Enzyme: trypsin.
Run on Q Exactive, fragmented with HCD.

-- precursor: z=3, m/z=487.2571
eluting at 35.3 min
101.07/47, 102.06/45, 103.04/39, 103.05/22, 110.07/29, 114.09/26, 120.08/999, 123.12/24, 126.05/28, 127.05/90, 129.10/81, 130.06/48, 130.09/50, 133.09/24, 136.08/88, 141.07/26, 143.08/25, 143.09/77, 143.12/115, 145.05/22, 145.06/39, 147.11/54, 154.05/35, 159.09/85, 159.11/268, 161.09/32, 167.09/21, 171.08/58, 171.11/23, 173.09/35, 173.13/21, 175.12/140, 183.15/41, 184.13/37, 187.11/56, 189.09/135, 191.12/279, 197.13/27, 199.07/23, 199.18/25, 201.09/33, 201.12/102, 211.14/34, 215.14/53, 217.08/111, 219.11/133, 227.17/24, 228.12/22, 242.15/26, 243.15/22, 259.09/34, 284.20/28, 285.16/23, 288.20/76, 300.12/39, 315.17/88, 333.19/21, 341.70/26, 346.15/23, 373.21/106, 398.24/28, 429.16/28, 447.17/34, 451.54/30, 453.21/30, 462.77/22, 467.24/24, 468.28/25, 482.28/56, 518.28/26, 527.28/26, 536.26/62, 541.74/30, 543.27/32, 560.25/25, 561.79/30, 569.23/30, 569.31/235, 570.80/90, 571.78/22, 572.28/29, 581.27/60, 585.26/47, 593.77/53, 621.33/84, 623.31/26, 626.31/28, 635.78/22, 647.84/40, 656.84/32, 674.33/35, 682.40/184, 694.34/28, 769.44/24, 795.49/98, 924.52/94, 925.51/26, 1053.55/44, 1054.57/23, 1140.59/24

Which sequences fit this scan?
FATSEELLSH[+57.0215]LR (90%)

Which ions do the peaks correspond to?
102.06 imm E, 110.07 imm H, 120.08 imm F, 161.09 TS-CO internal, 171.08 TS-H2O internal, 173.09 AT internal, 173.13 LS-CO internal, 175.12 y1, 189.09 TS internal, 191.12 a2, 199.07 SE-H2O internal, 199.18 LL-CO internal, 201.12 LS internal, 217.08 SE internal, 219.11 b2, 227.17 LL internal, 259.09 EE internal, 285.16 y4^2+, 288.20 y2, 333.19 y5-NH3^2+, 341.70 y5^2+, 398.24 y6^2+, 447.17 TSEE internal, 462.77 y7^2+, 482.28 y3, 518.28 y8-H2O^2+, 527.28 y8^2+, 561.79 y9-H2O^2+, 569.31 y4, 570.80 y9^2+, 621.33 y10^2+, 647.84 y11-H2O^2+, 656.84 y11^2+, 682.40 y5, 795.49 y6, 924.52 y7, 1053.55 y8, 1140.59 y9

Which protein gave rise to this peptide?
Zinc finger protein 503 (ZNF503, Q96F45), residues 529 to 540 (not unique: other genes encoding it, 1).

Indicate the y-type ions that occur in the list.
y1, y2, y3, y4, y5, y6, y7, y8, y9, y10 and y11.

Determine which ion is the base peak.
It is imm F at m/z 120.08: the immonium ion of phenylalanine.

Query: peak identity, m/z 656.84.
m/z 656.84 is y11^2+: the last 11 residues (ATSEELLSHLR), charge 2+.